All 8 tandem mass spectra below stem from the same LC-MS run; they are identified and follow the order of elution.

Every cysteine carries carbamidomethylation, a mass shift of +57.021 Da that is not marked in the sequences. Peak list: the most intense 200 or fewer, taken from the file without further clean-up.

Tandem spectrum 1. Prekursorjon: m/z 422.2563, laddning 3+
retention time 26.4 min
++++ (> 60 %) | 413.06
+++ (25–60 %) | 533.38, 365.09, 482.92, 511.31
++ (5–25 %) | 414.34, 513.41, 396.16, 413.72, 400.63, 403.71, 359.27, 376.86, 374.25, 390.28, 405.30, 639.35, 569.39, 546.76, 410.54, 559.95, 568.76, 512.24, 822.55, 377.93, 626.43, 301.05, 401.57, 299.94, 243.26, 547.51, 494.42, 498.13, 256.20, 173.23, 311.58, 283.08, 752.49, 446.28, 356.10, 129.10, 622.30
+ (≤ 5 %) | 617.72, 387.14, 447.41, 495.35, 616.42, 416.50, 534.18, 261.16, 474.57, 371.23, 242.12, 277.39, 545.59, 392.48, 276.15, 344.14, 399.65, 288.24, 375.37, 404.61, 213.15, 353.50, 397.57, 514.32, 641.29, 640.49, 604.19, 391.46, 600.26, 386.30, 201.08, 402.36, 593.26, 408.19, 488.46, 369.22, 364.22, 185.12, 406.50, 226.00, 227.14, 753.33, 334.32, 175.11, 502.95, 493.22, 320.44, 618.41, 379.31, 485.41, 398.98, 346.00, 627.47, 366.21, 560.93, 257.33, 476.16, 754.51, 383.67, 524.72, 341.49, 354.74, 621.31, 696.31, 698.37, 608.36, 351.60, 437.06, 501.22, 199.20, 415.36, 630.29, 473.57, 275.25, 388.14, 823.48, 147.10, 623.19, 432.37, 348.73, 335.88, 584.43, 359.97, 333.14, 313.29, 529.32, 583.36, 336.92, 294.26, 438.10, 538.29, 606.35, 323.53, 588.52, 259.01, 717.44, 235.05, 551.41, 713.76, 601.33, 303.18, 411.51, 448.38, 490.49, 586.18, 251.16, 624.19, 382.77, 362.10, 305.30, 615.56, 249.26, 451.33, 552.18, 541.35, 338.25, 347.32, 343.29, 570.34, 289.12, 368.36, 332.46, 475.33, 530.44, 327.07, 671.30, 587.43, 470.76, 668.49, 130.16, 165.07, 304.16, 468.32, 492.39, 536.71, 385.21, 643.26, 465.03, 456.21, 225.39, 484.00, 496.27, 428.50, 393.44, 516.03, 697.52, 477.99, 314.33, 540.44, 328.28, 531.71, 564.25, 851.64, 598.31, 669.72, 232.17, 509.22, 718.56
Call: GDKIVIQHLNK
Certainty: 0.99
What each peak is:
261.16: y2+
365.09: y9+++
374.25: y3+
375.37: y3+ 13C
376.86: y6++
396.16: b4-H2O+
414.34: b4+
415.36: b4+ 13C
482.92: y8++
511.31: y4+
512.24: y4+ 13C
513.41: b5+
514.32: b5+ 13C
546.76: y9++
559.95: b10++
626.43: b6+
627.47: b6+ 13C
639.35: y5+
640.49: y5+ 13C
752.49: y6+
753.33: y6+ 13C

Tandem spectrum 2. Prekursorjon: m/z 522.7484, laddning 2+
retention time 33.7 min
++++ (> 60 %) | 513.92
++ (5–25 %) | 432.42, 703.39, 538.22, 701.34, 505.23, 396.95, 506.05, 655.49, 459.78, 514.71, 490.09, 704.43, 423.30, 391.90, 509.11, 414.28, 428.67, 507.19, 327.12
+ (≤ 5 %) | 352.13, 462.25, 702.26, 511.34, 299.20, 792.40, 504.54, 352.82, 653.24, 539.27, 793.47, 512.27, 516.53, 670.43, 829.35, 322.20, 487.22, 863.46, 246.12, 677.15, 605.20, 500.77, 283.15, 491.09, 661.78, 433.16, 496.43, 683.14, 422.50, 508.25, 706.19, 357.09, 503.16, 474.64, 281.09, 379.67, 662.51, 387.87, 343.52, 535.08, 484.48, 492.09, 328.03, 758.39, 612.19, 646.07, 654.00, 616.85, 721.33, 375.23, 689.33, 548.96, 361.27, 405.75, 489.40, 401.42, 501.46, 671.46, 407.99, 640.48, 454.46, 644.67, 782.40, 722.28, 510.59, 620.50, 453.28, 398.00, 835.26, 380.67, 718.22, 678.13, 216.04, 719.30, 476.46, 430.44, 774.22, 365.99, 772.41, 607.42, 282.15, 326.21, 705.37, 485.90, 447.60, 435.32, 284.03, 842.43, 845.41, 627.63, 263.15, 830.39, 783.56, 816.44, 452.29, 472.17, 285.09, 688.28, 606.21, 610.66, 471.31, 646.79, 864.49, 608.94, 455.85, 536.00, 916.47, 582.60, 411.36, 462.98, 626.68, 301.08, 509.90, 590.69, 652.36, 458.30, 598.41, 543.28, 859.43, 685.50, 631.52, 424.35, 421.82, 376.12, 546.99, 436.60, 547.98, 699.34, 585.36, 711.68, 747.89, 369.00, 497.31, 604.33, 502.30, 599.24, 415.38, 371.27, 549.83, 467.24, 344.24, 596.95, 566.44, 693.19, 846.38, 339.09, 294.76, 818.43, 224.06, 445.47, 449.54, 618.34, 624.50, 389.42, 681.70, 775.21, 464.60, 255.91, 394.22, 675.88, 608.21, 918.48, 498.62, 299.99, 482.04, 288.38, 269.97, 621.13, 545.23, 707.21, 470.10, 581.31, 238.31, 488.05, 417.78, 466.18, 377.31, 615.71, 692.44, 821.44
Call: QSGAYDTFR
Certainty: 0.98
What each peak is:
322.20: y2+
327.12: b4-NH3+
423.30: y3+
424.35: y3+ 13C
490.09: b5-NH3+
491.09: b5-NH3+ 13C
513.92: precursor-H2O++
538.22: y4+
539.27: y4+ 13C
605.20: b6-NH3+
606.21: b6-NH3+ 13C
701.34: y5+
702.26: y5+ 13C
829.35: y7+
830.39: y7+ 13C

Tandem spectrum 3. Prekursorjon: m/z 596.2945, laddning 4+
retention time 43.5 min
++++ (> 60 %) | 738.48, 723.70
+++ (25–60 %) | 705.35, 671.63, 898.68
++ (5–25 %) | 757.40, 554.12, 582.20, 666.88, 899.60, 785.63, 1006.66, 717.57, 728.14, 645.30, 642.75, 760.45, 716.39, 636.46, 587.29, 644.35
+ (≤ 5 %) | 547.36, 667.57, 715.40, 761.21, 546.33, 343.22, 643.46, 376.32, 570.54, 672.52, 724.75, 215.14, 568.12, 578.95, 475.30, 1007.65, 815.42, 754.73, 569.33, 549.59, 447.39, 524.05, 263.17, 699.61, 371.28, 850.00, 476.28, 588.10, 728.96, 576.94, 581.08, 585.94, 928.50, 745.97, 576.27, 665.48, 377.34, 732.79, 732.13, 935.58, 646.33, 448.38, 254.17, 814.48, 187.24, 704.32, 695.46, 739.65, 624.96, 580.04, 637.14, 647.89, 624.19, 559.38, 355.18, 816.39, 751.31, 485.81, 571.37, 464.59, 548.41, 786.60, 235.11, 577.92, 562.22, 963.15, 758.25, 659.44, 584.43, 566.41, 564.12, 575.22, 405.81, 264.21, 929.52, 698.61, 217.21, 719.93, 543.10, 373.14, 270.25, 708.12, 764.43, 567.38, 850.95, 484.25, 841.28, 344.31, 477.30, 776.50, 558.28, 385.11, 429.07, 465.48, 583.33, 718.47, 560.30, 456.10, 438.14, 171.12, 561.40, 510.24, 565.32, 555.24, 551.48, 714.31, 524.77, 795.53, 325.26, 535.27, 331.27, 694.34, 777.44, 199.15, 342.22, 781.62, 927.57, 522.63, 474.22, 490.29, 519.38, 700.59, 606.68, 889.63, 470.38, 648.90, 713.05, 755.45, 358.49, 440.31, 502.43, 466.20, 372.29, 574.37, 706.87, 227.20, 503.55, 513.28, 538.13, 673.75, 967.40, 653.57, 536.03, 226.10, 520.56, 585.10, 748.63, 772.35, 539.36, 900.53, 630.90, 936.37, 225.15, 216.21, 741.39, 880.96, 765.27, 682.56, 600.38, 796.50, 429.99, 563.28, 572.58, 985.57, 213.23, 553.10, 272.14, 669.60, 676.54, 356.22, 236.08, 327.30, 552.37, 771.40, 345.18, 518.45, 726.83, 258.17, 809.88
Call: LTGVSEPEDGLSEEEKGMYRR
Certainty: 0.99
What each peak is:
215.14: b2+
371.28: b4+
372.29: b4+ 13C
587.29: b6+
588.10: b6+ 13C
671.63: y17+++
723.70: y19+++
757.40: y20+++
785.63: y13++
850.00: y14++
898.68: y15++
928.50: b9+
929.52: b9+ 13C
1006.66: y17++

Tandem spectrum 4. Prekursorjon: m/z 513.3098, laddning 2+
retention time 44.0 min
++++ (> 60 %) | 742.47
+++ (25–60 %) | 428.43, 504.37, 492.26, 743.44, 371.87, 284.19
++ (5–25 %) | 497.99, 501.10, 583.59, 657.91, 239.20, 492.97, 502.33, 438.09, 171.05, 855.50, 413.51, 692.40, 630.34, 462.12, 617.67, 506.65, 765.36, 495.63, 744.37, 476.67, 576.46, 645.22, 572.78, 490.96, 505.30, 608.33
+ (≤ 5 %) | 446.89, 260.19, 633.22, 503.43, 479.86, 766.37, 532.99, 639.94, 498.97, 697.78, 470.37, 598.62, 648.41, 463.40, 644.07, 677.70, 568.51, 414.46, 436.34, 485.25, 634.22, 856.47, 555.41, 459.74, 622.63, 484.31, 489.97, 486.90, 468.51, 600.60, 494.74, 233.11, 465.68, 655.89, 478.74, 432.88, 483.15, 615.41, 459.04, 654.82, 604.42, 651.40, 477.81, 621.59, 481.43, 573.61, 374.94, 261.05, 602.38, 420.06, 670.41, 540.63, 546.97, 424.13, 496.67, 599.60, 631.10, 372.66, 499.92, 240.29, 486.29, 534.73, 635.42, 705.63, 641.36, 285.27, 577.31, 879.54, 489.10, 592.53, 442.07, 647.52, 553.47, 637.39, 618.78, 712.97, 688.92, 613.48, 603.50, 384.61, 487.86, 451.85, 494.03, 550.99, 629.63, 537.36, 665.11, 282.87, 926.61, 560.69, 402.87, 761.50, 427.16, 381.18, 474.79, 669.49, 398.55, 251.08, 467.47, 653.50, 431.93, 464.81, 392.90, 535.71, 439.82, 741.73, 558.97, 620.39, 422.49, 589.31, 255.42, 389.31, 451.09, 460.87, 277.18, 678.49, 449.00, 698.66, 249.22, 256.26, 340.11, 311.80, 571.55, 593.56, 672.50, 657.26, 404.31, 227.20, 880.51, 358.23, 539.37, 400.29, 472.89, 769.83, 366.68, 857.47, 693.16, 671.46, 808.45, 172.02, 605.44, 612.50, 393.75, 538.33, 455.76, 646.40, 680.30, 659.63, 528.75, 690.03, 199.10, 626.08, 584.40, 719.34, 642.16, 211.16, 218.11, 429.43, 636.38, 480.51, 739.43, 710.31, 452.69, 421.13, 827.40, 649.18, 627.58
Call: VALPGEQLAK
Certainty: 0.90
What each peak is:
171.05: b2+
284.19: b3+
371.87: y7++
428.43: y8++
438.09: b5+
504.37: precursor-H2O++
742.47: y7+
743.44: y7+ 13C
855.50: y8+
856.47: y8+ 13C

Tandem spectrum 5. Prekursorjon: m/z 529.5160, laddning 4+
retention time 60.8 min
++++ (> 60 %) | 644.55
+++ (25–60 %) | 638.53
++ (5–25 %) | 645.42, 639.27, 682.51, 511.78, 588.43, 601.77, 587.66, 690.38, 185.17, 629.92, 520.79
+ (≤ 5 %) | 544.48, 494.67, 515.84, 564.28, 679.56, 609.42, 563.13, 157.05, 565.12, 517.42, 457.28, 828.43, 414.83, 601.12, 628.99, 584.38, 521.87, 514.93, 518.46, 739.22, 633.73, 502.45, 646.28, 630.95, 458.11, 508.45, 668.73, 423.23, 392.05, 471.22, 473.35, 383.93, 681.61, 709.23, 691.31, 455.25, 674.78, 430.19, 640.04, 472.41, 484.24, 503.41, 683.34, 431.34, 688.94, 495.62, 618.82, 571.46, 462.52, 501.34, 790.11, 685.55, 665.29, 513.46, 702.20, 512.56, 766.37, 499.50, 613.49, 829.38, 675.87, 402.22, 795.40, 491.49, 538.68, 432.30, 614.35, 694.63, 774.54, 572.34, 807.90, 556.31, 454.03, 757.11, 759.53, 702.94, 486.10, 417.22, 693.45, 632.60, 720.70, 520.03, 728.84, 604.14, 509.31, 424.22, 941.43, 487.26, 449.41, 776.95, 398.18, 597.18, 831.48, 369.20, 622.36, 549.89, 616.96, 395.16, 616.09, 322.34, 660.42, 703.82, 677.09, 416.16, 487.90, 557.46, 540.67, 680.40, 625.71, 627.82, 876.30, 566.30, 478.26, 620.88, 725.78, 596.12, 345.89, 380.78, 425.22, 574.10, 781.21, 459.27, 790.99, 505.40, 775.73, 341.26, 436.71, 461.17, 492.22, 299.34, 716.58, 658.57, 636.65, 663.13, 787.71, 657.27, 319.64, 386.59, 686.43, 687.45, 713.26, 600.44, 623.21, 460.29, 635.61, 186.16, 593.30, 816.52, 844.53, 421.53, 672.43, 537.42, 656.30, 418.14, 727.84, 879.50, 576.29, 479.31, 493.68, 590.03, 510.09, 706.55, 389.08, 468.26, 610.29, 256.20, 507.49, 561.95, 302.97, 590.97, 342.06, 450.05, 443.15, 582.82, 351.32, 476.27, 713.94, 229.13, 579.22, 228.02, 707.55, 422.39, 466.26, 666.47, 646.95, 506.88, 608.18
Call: ALEDHFDISYELEHQIR
Certainty: 0.99
What each peak is:
185.17: b2+
414.83: b7++
544.48: y8++
638.53: y15-H2O+++
644.55: y10++ or y15+++
682.51: y5+
683.34: y5+ 13C
828.43: b7+
829.38: b7+ 13C

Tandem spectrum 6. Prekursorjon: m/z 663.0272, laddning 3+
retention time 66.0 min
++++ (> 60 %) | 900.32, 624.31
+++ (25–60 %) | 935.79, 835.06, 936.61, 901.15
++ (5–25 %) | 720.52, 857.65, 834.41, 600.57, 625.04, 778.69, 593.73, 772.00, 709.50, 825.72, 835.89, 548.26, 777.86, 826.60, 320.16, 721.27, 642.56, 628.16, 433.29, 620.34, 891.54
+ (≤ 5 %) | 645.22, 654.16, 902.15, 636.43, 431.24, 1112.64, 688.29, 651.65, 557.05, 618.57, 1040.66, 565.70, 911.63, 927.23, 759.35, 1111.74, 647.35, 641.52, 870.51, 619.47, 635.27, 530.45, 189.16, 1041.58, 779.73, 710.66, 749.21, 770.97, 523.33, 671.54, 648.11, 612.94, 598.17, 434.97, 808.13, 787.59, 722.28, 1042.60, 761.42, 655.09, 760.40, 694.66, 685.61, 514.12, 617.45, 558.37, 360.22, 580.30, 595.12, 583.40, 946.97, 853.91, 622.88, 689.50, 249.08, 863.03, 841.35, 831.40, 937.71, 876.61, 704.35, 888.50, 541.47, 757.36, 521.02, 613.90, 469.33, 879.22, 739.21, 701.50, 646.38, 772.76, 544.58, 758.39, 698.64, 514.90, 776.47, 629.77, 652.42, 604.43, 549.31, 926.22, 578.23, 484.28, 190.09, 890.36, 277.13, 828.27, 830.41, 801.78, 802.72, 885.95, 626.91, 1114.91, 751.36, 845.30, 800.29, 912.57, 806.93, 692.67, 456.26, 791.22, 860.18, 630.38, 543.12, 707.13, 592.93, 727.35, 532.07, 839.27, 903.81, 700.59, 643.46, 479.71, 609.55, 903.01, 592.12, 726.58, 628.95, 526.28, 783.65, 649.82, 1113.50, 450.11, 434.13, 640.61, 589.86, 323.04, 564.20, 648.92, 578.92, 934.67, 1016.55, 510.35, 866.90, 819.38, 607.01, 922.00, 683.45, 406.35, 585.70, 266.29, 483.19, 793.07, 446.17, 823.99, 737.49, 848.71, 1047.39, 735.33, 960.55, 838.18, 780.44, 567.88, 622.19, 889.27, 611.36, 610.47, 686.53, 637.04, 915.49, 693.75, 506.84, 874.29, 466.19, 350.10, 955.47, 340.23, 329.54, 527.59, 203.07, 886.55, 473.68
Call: AIAEVDKALEAKEADLMAV
Certainty: 0.99
What each peak is:
189.16: y2+
320.16: y3+
433.29: y4+
434.13: y4+ 13C
548.26: y5+
549.31: y5+ 13C
600.57: b17+++
620.34: b12++
624.31: b18+++
709.50: b7-H2O+
710.66: b7-H2O+ 13C
720.52: b14++
777.86: b15++
825.72: b16-H2O++
834.41: b16++
857.65: y16-H2O++
900.32: b17++
911.63: b9+
912.57: b9+ 13C
935.79: b18++
1040.66: b10+
1041.58: b10+ 13C
1111.74: b11+

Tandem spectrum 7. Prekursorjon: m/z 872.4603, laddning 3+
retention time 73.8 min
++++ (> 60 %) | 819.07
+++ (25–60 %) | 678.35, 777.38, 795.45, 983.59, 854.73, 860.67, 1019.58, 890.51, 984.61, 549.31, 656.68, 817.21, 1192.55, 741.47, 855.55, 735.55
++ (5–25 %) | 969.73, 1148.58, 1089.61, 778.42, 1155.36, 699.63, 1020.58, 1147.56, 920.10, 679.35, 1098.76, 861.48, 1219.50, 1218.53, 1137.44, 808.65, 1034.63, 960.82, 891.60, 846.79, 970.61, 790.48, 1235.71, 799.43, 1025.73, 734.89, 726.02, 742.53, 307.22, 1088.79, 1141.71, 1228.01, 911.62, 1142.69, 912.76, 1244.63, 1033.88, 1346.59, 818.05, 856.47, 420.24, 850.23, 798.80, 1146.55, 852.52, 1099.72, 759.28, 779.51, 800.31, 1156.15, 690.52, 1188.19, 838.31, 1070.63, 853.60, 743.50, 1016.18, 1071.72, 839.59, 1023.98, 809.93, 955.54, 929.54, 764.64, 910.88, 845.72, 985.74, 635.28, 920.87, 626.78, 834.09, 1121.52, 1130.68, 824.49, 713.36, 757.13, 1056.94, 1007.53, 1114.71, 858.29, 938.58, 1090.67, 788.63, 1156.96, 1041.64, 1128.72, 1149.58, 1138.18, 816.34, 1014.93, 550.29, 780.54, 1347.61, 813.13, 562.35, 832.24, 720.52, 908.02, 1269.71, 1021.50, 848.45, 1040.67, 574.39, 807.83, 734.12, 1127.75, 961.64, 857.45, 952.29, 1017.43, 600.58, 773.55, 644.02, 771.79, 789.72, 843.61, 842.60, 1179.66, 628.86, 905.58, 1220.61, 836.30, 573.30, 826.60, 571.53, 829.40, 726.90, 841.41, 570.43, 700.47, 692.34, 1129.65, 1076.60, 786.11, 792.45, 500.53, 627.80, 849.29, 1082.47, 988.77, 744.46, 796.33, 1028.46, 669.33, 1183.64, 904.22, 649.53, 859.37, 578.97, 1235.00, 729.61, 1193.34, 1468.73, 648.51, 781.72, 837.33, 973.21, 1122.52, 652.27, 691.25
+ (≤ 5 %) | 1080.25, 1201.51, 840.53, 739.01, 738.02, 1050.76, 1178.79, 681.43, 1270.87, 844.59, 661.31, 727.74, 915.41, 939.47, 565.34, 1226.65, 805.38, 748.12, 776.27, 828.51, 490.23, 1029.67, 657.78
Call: LTERQIEIGTQQAQEIVEEICK
Certainty: 0.99
What each peak is:
307.22: y2+
420.24: y3+
549.31: y4+
550.29: y4+ 13C
678.35: y5+
679.35: y5+ 13C
699.63: b12++
734.89: b13++
741.47: b6+
742.53: b6+ 13C
777.38: y6+
778.42: y6+ 13C
788.63: y13++
817.21: y14++
852.52: b7-H2O+
890.51: y7+
891.60: y7+ 13C
920.10: b16++
955.54: a8+
969.73: b17++
983.59: b8+
984.61: b8+ 13C
1019.58: y8+
1020.58: y8+ 13C
1040.67: b9+
1098.76: b19++
1141.71: b10+
1147.56: y9+
1155.36: b20++
1218.53: y10+
1269.71: b11+
1270.87: b11+ 13C
1468.73: b13+

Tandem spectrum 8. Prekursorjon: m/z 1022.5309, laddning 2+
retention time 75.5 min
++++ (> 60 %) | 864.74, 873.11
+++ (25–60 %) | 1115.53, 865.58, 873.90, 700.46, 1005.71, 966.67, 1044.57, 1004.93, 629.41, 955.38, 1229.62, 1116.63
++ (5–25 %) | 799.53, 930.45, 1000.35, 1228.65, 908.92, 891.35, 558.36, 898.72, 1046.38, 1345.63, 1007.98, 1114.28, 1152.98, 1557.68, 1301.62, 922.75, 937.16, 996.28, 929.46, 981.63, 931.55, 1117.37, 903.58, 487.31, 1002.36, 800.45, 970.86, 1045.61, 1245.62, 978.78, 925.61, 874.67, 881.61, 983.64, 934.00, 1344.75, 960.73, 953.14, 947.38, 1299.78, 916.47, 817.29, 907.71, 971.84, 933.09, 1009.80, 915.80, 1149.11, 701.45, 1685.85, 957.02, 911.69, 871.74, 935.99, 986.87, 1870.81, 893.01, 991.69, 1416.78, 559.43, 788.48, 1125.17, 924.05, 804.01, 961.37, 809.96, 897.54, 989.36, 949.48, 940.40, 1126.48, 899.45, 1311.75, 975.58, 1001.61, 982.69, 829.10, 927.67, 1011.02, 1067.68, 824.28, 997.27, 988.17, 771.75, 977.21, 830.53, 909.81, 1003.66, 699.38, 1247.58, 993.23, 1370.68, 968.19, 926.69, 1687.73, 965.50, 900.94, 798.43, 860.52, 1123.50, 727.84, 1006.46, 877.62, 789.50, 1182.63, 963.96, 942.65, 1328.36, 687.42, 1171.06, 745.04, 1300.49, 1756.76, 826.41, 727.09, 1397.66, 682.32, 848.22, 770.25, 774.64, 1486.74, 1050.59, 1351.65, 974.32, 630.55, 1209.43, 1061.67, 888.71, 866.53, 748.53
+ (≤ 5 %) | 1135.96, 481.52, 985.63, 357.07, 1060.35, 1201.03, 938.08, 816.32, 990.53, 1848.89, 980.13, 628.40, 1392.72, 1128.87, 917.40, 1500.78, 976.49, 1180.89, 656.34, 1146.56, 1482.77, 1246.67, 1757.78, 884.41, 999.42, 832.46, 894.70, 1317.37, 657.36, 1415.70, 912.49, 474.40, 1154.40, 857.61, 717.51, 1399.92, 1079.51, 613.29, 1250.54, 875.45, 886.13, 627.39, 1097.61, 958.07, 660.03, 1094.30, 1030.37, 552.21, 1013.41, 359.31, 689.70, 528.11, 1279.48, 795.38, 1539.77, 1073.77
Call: GWAETEAALANMVAAAQALR
Certainty: 0.99
What each peak is:
359.31: y3+
487.31: y4+
558.36: y5+
559.43: y5+ 13C
629.41: y6+
630.55: y6+ 13C
656.34: b6-H2O+
700.46: y7+
701.45: y7+ 13C
798.43: b8-H2O+
799.53: y8+
800.45: y8+ 13C
816.32: b8+
929.46: b9+
930.45: y9+
931.55: y9+ 13C
1000.35: b10+
1044.57: y10+
1045.61: y10+ 13C
1115.53: y11+
1116.63: y11+ 13C
1228.65: y12+
1245.62: b12+
1246.67: b12+ 13C
1299.78: y13+
1344.75: b13+
1370.68: y14+
1397.66: b14-H2O+
1415.70: b14+
1482.77: y15-NH3+
1486.74: b15+
1539.77: b16-H2O+
1557.68: b16+
1685.85: b17+
1756.76: b18+
1757.78: b18+ 13C

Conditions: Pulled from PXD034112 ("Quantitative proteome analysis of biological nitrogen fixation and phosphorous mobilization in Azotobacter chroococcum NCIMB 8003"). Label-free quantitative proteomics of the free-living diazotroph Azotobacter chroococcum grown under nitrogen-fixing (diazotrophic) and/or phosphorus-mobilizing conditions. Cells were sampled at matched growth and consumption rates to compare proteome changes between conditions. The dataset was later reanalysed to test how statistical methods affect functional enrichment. Sample conditions: organism: Azotobacter chroococcum; strain: NCIMB 8003; material: cells. The sample was digested using trypsin. Precursors were fragmented using CID; instrument: Orbitrap Fusion. Fragment tolerance: 0.5 m/z.